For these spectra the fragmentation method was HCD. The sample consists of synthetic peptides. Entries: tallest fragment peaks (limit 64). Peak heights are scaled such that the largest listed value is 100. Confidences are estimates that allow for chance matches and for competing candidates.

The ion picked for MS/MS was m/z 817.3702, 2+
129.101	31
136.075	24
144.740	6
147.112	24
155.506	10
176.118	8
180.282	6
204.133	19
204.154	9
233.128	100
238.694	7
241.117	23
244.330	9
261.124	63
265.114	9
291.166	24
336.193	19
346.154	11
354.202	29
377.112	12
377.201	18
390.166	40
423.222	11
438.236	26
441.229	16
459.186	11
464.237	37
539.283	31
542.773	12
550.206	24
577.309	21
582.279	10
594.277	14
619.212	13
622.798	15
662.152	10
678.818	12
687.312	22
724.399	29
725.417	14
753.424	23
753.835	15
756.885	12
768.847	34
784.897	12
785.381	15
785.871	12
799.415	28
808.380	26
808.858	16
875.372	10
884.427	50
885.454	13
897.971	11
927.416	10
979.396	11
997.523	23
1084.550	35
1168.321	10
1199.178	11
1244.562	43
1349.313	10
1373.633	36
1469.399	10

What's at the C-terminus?
Lysine, K.

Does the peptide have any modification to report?
The answer is yes: carbamidomethylation on C4 and carbamidomethylation on C7.

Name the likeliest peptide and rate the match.
PYEC[+57.0215]SIC[+57.0215]GKTFSGK (almost certain, 99%)

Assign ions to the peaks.
* 129.101 = y1-H2O
* 136.075 = Y immonium
* 147.112 = y1
* 204.133 = y2
* 233.128 = a2
* 261.124 = b2
* 291.166 = y3
* 346.154 = int C[+57.0215]GK
* 377.112 = int EC[+57.0215]S
* 390.166 = b3
* 438.236 = y4
* 539.283 = y5
* 542.773 = y10^2
* 550.206 = b4
* 619.212 = b5-H2O
* 622.798 = y11^2
* 687.312 = y12^2
* 724.399 = y7
* 768.847 = y13^2
* 808.380 = parent-H2O^2
* 808.858 = parent-NH3^2
* 884.427 = y8
* 997.523 = y9
* 1084.550 = y10
* 1244.562 = y11
* 1373.633 = y12

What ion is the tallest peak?
The identity of the m/z 233.128 peak is a2: the first 2 residues (PY), charge 1+, minus CO.